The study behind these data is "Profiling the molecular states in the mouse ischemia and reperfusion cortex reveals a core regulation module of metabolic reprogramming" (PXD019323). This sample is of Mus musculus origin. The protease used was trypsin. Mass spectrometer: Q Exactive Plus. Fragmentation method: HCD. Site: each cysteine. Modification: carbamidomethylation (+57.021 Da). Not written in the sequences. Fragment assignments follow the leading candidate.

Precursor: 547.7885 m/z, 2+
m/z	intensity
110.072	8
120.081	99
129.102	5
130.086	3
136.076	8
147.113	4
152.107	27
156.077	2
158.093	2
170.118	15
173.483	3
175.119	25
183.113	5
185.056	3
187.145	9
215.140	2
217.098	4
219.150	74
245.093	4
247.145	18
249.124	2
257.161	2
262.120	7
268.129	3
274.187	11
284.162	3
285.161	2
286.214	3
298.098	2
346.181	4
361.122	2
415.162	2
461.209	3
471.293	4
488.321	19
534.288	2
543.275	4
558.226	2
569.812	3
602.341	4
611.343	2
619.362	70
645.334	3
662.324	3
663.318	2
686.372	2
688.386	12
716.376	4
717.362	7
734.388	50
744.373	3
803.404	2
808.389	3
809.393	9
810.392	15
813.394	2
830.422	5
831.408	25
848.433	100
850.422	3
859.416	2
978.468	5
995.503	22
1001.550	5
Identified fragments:
mz,ion
120.081,immonium F
158.093,y1-NH3
175.119,y1
219.150,a2
247.145,b2
257.161,y2-NH3
262.120,int. FN
274.187,y2
346.181,int. MK[hydroxyisobutyryl]
361.122,int. NDM
461.209,int. DMK[hydroxyisobutyryl]
471.293,y3-NH3
488.321,y3
602.341,y4-NH3
619.362,y4
716.376,y5-H2O
717.362,y5-NH3
734.388,y5
830.422,y6-H2O
831.408,y6-NH3
848.433,y6
978.468,y7-NH3
995.503,y7
Sequence: VFNDMK[hydroxyisobutyryl]VR
Confidence in the match: 90%
Chemical formula: C48H79N13O14S
Theoretical neutral mass: 1093.5590 Da
Error: +3.1 ppm
Matched intensity: 74%
Backbone bonds with an ion: 7 of 7
Neutral mass: 1093.562 Da